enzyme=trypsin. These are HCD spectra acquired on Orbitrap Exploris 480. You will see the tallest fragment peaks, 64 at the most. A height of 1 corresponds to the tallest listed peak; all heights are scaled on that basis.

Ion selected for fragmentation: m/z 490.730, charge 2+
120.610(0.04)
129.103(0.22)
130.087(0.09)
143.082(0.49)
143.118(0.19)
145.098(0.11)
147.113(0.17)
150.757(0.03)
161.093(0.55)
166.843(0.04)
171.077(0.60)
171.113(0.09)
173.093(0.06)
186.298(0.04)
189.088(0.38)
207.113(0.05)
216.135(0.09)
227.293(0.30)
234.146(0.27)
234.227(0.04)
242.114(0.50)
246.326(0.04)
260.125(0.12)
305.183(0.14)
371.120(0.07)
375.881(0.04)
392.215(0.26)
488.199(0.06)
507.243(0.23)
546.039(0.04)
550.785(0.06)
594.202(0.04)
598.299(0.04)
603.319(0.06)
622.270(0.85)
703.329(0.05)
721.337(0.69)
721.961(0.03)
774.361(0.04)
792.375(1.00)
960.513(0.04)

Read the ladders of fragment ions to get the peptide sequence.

The neutral mass of the precursor (m/z 490.730, 2+) is 979.445 Da.

From the C-terminus, the y series, with water plus one proton (19.018) as its origin:
y1 147.113: +128.095 = K
y2 234.146: +87.033 = S
y3 305.183: +71.037 = A
y4 392.215: +87.032 = S
y5 507.243: +115.028 = D
y6 622.270: +115.027 = D
y7 721.337: +99.067 = V
y8 792.375: +71.038 = A
Intact peptide (MH+) less the final y ion: 188.08 = a gap that may be G + M, or S + T (this step gives no order)

Reading from the N-terminal end, the b series starts at a proton (1.007):
b2 189.088: +188.081 = a gap that may be G + M, or S + T (this step gives no order)
b3 260.125: +71.037 = A

So far the sequence reads [188.081]AVDDSASK, with masses in place of the unread parts.

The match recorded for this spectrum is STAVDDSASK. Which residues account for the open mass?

The gap of 188.081 is ST, calculated 188.080.
Peptide mass: 979.446 Da (calculated).

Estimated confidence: 0.99
Peaks accounted for: 792.375 (y8); 622.270 (y6); 721.337 (y7); 171.077 (b2-H2O); 161.093 (a2); 242.114 (b3-H2O); 189.088 (b2); 234.146 (y2); 392.215 (y4); 507.243 (y5); 129.103 (y1-H2O); 143.118 (int AV-CO); 147.113 (y1); 305.183 (y3); 260.125 (b3); 145.098 (int TA-CO); 130.087 (y1-NH3); 171.113 (int AV); 216.135 (y2-H2O); 173.093 (int TA); 703.329 (y7-H2O); 774.361 (y8-H2O)